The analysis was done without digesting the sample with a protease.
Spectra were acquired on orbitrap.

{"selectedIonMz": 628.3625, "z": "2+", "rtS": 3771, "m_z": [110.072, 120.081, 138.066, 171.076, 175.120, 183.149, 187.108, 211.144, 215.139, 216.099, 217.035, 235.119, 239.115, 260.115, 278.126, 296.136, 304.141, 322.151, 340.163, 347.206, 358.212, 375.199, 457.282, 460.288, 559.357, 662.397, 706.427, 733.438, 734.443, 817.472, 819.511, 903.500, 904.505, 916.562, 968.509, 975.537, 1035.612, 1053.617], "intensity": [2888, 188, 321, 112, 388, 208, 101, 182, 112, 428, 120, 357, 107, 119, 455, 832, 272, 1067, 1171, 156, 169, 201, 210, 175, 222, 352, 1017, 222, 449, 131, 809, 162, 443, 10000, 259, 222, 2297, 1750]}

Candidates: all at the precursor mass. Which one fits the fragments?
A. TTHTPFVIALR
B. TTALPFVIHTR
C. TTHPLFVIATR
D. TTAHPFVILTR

Answer: C

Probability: 99%
Assignments:
y1 +R	175.12
y3 +AT	347.21
y4 +I	460.29
y5 +V	559.36
y6 +F	706.43
y7 +L	819.51
y8 +P	916.56
y9 +H	1053.62
b3 +TTH	340.16
y9-18	1035.61
b3-18	322.15
internal PL-28	183.15
internal PL	211.14
internal HP	235.12
internal TH	239.12
internal PLF	358.21
internal PLFV	457.28
H immonium	110.07
F immonium	120.08